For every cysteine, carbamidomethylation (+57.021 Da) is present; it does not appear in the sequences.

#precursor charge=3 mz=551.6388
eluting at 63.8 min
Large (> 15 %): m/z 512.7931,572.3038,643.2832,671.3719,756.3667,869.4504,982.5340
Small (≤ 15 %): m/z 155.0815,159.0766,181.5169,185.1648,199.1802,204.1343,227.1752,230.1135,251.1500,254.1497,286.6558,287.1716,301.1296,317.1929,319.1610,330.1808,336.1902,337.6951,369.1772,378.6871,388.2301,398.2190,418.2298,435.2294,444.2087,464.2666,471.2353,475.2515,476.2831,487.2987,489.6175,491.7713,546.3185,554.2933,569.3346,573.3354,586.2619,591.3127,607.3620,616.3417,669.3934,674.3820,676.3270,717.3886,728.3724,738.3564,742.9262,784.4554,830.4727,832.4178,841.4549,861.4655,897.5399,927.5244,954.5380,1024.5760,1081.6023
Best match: HYGLDGILLVPGVDGK
Probability: 99%
Mods: none
Chemical formula: C76H121N19O22
Precursor error: +0.7 ppm
Matched intensity: 73%
Cleavages seen: 12 of 15
Protein match: DAAF9 N-terminal domain-containing protein (CHLRE_11g467556v5, A0A2K3D7A4)
Precursor neutral mass: 1651.895 Da
Residues the ladder does not order: H1-Y2, G3-L4, G15-K16
Marked peaks:
internal PG	155.08
internal IL-CO	199.18
y2	204.13
internal IL	227.18
internal VPG	254.15
y6++	286.66
b2	301.13
y3	319.16
y7++	336.19
internal PGVD	369.18
b7++	378.69
y4	418.23
b8++	435.23
b4	471.24
y5	475.25
b9++	491.77
y6-H2O	554.29
y6	572.30
b5	586.26
b6	643.28
y7	671.37
a7	728.37
b7-H2O	738.36
b7	756.37
y8	784.46
a8	841.45
b8	869.45
y9	897.54
a9	954.54
b9	982.53
b10	1081.60
Probably mixed in: SAAFLTACLTEVAAAR, 3+, precursor 551.29. Ions: b2 159.08, b3 230.11, y3 317.19, y4 388.23, y5 487.30, b6 591.31, y6 616.34, y7 717.39, y8 830.47

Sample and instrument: The sample was taken from Chlamydomonas reinhardtii. Experimental condition: strain: CC-4422 (dhc1b-3, mt+); genotype: dhc1b-3 temperature-sensitive dynein-2 heavy chain mutant; material: cilia; treatment: 34 °C for 10 hours, in situ DSSO cross-linking; medium: Tris-acetate-phosphate (TAP); extract: DSSO cross-linked peptides, size exclusion chromatography fraction; fraction: SEC C4. Protein cleavage by trypsin. The mass spectrometer used for acquisition was Orbitrap Eclipse.